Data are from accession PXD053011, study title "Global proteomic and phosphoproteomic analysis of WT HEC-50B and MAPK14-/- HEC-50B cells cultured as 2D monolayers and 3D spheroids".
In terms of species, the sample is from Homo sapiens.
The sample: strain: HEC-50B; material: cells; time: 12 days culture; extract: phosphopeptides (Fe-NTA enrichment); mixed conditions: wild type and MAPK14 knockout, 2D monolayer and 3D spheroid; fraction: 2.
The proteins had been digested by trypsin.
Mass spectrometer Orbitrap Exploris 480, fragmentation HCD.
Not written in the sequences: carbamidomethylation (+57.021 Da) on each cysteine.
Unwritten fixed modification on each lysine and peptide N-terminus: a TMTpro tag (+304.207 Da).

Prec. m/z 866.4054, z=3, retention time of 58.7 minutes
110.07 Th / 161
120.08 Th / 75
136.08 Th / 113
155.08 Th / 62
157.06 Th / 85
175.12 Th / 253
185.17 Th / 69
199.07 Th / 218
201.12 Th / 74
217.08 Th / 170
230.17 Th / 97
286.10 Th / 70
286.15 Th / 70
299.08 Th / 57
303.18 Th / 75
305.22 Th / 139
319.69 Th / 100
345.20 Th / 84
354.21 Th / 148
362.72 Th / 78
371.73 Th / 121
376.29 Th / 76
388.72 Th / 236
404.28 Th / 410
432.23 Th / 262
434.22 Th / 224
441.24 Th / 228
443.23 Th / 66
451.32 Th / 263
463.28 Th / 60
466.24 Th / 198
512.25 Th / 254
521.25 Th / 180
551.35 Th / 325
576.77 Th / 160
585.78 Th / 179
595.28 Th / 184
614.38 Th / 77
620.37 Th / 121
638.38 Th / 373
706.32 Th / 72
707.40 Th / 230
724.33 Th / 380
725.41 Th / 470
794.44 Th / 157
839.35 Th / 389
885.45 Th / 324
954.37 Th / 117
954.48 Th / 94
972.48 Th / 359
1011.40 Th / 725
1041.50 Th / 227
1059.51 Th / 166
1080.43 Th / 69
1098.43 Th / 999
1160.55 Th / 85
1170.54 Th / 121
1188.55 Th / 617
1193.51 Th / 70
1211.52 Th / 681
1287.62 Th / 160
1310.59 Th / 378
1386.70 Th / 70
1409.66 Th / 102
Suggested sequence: VFSSCSSEVVLSGDDEEYQR
Chance of being right: 99%
Alternatives: n/a
Modified residues: only the fixed ones; Chemical formula: C103[13C]7H170N26[15N]2O42S; Precursor error: +0.8 ppm; Share of listed intensity explained: 72%; Protein match: Neuroblast differentiation-associated protein AHNAK (AHNAK, Q09666); Specificity: one end was not made by the enzyme; Order not shown by the fragments: G13-D14
Fragment ions:
- immonium F, 120.08
- immonium Y, 136.08
- y1+, 175.12
- int. SE-H2O, 199.07
- int. LS, 201.12
- int. SE, 217.08
- y2-NH3+, 286.15
- y2+, 303.18
- whole tag, 305.22
- a1+, 376.29
- b1+, 404.28
- y3+, 466.24
- b2+, 551.35
- y4+, 595.28
- b3-H2O+, 620.37
- b3+, 638.38
- y5-H2O+, 706.32
- b4-H2O+, 707.40
- y5+, 724.33
- b4+, 725.41
- y6+, 839.35
- b5+, 885.45
- b6+, 972.48
- y8+, 1011.40
- b7-H2O+, 1041.50
- b7+, 1059.51
- y9-H2O+, 1080.43
- y9+, 1098.43
- a8+, 1160.55
- b8-H2O+, 1170.54
- b8+, 1188.55
- y10-H2O+, 1193.51
- y10+, 1211.52
- b9+, 1287.62
- y11+, 1310.59
- b10+, 1386.70
- y12+, 1409.66